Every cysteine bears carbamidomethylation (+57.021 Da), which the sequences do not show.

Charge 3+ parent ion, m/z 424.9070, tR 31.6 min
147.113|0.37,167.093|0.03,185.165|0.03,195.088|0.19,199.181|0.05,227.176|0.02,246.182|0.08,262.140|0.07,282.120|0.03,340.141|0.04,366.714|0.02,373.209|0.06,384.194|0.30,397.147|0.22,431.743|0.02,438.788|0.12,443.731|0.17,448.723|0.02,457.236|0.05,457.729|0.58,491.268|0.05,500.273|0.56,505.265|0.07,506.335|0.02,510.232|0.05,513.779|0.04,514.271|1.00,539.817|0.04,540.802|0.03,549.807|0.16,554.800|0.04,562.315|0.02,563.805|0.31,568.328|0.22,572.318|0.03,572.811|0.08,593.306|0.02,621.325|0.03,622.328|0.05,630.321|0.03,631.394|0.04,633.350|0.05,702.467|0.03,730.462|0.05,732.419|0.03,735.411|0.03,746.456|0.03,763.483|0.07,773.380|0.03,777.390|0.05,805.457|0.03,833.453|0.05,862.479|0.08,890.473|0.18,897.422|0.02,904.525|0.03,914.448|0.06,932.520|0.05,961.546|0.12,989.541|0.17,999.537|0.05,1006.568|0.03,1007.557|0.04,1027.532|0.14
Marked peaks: y1 147.11, y2 246.18, y4 506.34, y6 763.48, y7 2+ 438.79, y9 2+ 539.82, y10 2+ 568.33, b2 195.09, b3 282.12, b4 397.15, b5 510.23, b7 2+ 384.19, b8 914.45, b8 2+ 457.73, b9 1027.53, b9 2+ 514.27, b10 2+ 563.81, y6-NH3 746.46, b8-NH3 897.42, b8-H2O 2+ 448.72, b9-H2O 2+ 505.27, b10-H2O 2+ 554.80, a2 167.09, a9 999.54
Possible peptides:
#1 HGSDITRFLVK (very strong)
Mods: none
Monoisotopic mass: 1271.6986 Da
Explained intensity: 60%
Backbone bonds with an ion: 9 of 10
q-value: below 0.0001
Precursor neutral mass: 1271.699 Da
Residues whose order the peaks leave open: T6-R7

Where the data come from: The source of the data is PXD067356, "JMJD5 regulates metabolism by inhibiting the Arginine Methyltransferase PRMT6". Species listed for the study: Homo sapiens and Mus musculus. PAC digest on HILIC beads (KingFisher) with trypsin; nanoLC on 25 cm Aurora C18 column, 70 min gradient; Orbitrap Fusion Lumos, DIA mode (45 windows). The sample: genotype: JMJD5 catalytically dead mutant. The peptides come from proteins digested with trypsin. Precursors were fragmented using HCD; instrument: Orbitrap Fusion Lumos.